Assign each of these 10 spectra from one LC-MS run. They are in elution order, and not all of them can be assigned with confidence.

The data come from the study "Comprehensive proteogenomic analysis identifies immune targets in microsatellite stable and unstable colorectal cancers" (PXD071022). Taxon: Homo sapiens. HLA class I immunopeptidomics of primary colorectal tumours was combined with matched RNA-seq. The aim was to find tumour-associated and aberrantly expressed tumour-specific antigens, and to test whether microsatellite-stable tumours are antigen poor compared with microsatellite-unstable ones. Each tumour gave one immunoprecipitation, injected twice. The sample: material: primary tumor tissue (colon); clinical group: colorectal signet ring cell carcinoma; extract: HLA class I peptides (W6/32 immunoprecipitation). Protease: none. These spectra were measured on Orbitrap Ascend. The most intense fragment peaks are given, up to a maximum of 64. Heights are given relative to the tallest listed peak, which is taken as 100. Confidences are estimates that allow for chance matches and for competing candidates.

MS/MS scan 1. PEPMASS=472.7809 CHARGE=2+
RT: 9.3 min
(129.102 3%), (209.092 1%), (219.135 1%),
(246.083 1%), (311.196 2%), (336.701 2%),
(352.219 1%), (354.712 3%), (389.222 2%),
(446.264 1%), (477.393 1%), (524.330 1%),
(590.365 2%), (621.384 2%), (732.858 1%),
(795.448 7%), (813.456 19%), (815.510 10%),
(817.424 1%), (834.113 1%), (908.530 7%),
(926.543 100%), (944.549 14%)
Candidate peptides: unknown

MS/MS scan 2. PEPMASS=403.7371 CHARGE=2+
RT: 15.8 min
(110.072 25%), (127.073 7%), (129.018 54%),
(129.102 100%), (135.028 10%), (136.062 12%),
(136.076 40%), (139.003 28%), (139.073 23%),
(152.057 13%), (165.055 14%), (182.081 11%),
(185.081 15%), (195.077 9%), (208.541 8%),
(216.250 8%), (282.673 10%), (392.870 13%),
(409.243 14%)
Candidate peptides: not identified

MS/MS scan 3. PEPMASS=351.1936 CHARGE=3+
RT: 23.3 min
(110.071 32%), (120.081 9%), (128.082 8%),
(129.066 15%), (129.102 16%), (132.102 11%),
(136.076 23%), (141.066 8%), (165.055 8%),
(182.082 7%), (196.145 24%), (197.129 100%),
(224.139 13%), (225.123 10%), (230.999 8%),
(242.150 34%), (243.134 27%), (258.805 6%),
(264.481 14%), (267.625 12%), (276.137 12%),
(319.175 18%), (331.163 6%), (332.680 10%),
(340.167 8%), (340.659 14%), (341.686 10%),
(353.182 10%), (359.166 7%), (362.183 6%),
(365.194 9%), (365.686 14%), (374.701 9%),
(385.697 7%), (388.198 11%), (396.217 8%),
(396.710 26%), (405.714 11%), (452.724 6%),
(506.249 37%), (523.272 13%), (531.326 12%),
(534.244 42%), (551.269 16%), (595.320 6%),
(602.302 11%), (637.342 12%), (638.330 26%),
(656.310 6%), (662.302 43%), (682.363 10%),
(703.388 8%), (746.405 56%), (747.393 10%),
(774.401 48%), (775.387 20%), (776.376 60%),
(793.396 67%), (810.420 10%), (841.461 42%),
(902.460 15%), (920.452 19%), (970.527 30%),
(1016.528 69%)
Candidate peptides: {"QLQERHQL": 0.90}
Cleavages seen: 4 of 7
Source protein: Serine/threonine-protein kinase 10 (STK10, O94804)
Residues: 750-757
Ions assigned: y1 132.102; y5 682.363; y5^2 341.686; y6 810.420; y6^2 405.714; b2 242.150; b6^2 396.710; y2-NH3 243.134; y5-H2O^2 332.680; y6-NH3 793.396; b2-H2O 224.139; b2-NH3 225.123; b3-NH3 353.182; b5-H2O 637.342; b5-NH3 638.330; b5-H2O^2 319.175; b6-H2O 774.401; b6-NH3 775.387; b6-NH3^2 388.198; b7-H2O 902.460; int(QERH) 551.269; H immonium 110.071

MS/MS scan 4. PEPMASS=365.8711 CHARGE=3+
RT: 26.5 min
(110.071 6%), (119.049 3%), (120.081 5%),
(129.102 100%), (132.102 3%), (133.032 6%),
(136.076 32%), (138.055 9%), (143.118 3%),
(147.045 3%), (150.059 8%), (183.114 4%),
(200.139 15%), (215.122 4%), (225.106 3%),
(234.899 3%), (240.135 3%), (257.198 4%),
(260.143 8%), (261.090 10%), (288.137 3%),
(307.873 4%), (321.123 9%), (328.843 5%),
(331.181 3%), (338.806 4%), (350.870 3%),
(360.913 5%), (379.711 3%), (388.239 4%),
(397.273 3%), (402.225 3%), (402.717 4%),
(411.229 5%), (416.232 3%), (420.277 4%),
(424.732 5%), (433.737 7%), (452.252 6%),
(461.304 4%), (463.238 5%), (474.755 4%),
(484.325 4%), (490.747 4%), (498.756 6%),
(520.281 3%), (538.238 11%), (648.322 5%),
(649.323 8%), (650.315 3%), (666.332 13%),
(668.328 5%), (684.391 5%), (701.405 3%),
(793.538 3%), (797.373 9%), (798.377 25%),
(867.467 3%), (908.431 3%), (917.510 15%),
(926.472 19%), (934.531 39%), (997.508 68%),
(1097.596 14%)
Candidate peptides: no peptide assigned

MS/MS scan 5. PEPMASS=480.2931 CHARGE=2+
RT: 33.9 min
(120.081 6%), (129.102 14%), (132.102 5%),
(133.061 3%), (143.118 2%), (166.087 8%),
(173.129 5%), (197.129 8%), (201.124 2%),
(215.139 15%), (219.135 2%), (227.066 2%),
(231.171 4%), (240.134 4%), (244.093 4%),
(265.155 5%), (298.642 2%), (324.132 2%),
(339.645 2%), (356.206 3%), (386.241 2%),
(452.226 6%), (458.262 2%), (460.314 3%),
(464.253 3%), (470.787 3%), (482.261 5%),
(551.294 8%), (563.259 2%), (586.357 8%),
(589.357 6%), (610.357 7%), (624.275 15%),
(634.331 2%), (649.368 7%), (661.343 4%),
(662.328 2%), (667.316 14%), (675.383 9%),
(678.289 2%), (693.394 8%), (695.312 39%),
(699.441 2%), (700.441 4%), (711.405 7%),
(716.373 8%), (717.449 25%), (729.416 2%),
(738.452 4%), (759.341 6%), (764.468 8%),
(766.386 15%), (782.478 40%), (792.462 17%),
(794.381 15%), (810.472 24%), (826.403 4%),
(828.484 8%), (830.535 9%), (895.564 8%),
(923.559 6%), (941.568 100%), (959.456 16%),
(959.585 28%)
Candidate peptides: {"EIKEKTVL": 0.98}
Cleavages seen: 6 of 7
Source protein: Pre-B-cell leukemia transcription factor 1 (PBX1, P40424)
Residues: 83-90
Ions assigned: y1 132.102; y2 231.171; y4 460.314; y5 589.357; y6 717.449; y7 830.535; b6 729.416; b7 828.484; y6-H2O 699.441; b4-H2O 482.261; b5-H2O 610.357; b6-H2O 711.405; b6-H2O^2 356.206; b7-H2O 810.472; a2 215.139; p 959.585; int(KEK) 386.241; int(EKTV) 458.262
Probably mixed in: DQKDHAVF (2+), giving y1 166.087; b2 244.093; y2 265.155; b5 624.275; b6 695.312; y6 716.373; b7 794.381

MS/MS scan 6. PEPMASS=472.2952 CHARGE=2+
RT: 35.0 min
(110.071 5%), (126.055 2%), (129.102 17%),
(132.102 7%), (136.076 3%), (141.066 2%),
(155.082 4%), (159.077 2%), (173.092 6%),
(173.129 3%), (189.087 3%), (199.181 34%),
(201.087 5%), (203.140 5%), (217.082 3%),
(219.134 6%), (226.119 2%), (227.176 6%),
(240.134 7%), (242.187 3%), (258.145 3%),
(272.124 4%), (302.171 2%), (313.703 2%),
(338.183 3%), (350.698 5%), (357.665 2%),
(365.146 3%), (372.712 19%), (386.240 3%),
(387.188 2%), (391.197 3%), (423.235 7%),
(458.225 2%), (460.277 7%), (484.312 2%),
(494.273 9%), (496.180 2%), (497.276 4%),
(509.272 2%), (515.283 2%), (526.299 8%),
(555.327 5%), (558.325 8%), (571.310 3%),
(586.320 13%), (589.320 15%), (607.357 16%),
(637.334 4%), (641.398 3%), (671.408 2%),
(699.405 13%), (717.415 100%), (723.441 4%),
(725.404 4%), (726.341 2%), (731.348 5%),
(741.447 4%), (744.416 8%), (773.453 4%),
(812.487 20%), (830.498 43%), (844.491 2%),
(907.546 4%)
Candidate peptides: {"LLKEKEAL": 0.55, "LIKEKEAL": 0.40}
Mass alone cannot separate the I and L versions.
Ions assigned for the first candidate: y1 132.102; y2 203.140; y4 460.277; y5 589.320; y6 717.415; y7 830.498; b2 227.176; b4 484.312; b6 741.447; b7 812.487; y5-H2O 571.310; y6-H2O 699.405; y6-NH3^2 350.698; b6-H2O 723.441; a2 199.181; int(EA-CO) 173.092; int(EA) 201.087; int(KE-H2O) 240.134; int(LK) 242.187; int(KE) 258.145; int(KEK) 386.240; int(EKE) 387.188; int(EKEA) 458.225; int(KEKE) 515.283
Probably mixed in: VTHIGRVY (2+), giving b3 338.183; y4 494.273; y5 607.357; y6 744.416

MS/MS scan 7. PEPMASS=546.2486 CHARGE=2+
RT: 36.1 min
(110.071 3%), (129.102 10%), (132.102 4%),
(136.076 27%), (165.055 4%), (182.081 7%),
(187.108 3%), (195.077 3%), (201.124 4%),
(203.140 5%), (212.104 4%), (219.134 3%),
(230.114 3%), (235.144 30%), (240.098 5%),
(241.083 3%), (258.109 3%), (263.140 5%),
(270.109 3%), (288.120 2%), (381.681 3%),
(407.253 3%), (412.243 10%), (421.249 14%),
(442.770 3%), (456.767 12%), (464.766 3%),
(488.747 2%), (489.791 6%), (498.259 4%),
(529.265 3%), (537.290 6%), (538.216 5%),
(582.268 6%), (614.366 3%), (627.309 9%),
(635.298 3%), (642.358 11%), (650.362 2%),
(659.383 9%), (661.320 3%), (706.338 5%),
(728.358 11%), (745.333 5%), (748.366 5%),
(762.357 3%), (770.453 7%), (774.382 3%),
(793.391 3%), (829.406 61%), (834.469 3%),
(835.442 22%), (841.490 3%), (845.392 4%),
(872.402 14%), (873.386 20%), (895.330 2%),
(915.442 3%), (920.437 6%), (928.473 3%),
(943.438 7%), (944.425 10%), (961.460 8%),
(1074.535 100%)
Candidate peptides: no reliable match

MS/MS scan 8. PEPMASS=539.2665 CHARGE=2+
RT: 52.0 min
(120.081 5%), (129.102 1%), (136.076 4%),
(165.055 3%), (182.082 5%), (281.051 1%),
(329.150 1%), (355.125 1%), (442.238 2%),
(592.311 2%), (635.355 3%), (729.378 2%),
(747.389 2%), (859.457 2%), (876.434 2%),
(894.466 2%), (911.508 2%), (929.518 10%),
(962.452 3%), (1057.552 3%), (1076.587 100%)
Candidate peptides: {"EENIMKSNI": 0.60}
Ions assigned: y5 592.311; b3-H2O 355.125

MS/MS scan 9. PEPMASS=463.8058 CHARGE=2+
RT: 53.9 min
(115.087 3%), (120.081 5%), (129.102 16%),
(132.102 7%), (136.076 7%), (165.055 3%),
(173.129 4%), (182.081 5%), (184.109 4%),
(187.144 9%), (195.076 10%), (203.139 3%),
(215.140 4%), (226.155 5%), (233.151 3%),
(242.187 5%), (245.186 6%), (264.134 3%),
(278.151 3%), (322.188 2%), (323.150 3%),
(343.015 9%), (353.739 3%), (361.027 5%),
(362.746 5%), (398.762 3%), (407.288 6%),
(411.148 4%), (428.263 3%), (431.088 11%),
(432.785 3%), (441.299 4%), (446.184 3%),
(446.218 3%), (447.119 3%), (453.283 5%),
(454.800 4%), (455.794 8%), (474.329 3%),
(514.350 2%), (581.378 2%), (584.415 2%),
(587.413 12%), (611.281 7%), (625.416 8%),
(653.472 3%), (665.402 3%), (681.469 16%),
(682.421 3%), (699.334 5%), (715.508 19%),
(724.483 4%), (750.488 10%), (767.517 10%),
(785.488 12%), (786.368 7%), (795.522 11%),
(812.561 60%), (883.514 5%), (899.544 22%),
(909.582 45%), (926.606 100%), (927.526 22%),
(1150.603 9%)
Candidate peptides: {"NPKLKTLL": 0.99}
Cleavages seen: 7 of 7
Source protein: Chitotriosidase-1 (CHIT1, Q13231)
Residues: 87-94
Ions assigned: y1 132.102; y2 245.186; y4 474.329; y5 587.413; y6 715.508; y7 812.561; b4 453.283; b5 581.378; b6 682.421; b2-NH3 195.076; b3-H2O 322.188; b6-NH3 665.402; a2 184.109; p-H2O^2 454.800; p 926.606; int(PKLKTL) 681.469

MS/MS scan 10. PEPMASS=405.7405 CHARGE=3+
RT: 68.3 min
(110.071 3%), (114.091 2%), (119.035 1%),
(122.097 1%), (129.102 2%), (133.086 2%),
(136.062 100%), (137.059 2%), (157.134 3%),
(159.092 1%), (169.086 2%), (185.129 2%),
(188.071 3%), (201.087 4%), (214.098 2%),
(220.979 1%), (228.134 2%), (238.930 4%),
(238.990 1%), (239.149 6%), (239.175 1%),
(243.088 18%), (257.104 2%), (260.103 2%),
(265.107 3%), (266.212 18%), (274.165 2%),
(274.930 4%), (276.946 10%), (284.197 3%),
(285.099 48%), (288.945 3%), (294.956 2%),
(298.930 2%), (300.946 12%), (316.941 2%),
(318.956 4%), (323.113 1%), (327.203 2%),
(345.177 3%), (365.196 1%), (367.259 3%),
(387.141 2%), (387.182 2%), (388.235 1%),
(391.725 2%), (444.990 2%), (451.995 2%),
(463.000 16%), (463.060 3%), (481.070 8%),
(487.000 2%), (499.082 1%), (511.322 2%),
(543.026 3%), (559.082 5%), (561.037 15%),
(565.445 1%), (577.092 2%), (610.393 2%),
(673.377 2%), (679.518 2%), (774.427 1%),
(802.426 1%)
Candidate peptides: unknown